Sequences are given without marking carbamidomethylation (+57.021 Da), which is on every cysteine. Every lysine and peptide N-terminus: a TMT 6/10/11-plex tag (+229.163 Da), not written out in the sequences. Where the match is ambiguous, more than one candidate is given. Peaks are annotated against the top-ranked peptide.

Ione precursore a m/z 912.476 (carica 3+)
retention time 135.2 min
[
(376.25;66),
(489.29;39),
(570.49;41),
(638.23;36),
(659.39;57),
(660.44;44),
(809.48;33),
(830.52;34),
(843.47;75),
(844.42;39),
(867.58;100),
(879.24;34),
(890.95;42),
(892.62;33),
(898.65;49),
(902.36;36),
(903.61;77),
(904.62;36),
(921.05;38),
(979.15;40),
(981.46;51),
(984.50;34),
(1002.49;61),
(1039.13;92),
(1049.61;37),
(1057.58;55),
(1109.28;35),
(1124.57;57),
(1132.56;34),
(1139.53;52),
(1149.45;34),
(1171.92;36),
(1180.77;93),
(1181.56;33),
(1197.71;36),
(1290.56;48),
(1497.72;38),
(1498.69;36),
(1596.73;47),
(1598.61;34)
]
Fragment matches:
ion	m/z
y1	376.25
y2	489.29
y4	659.39
y6	903.61
y7	1002.49
y8	1139.53
y8(2+)	570.49
b11	1497.72
b12	1596.73
b13(2+)	867.58
b15(2+)	981.46
b16(2+)	1039.13
b19(2+)	1180.77
y6 isotope	904.62
b11 isotope	1498.69
Suggested sequence: IVNDDQSFYADVHVEDGLIK
Posterior probability: 90%
Calculated monoisotopic mass: 2734.4220 Da
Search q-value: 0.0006
Organism: Homo sapiens
Observed mass: 2734.406 Da
Stretches of unproven order: I1-D11, G17-L18

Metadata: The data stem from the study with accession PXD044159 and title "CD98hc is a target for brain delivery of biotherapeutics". The sample analysed here came from Homo sapiens. The protein sample was treated with trypsin for digestion. Acquisition details: instrument Orbitrap Fusion, fragmentation CID. Expect fragment mass errors of up to 0.5 m/z.